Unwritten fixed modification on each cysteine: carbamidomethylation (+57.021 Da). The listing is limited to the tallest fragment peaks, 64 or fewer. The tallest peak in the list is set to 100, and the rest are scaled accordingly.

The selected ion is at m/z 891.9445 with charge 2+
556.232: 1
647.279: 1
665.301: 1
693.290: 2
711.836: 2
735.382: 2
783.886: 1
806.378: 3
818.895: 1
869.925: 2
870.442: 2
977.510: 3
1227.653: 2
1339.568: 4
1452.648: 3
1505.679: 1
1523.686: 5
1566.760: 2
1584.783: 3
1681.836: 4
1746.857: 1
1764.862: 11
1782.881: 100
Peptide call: TPDNQHLSTACNIAIK
Assignment confidence: 99%
PTMs: only the fixed ones
Monoisotopic mass: 1781.8730 Da
Error: +0.8 ppm
Share of listed intensity explained: 88%
Cleavages seen: 10 of 15
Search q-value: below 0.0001
Precursor neutral mass: 1781.874 Da
Order not fixed by the main ion series: N4-Q5, S8-N12
Assignments:
977.510 → y9
1227.653 → y11
735.382 → y13++
1584.783 → y14
1681.836 → y15
556.232 → b5
693.290 → b6
806.378 → b7
1339.568 → b12
1452.648 → b13
1523.686 → b14
818.895 → b15++
1566.760 → y14-H2O
783.886 → y14-H2O++
1505.679 → b14-H2O
665.301 → a6
1782.881 → prec

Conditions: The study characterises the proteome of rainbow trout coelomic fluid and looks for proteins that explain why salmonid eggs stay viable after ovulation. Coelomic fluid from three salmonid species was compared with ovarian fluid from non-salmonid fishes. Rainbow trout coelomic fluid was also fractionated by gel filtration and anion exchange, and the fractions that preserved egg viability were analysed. Proteolytic enzyme: trypsin. For these measurements the instrument was timsTOF Pro.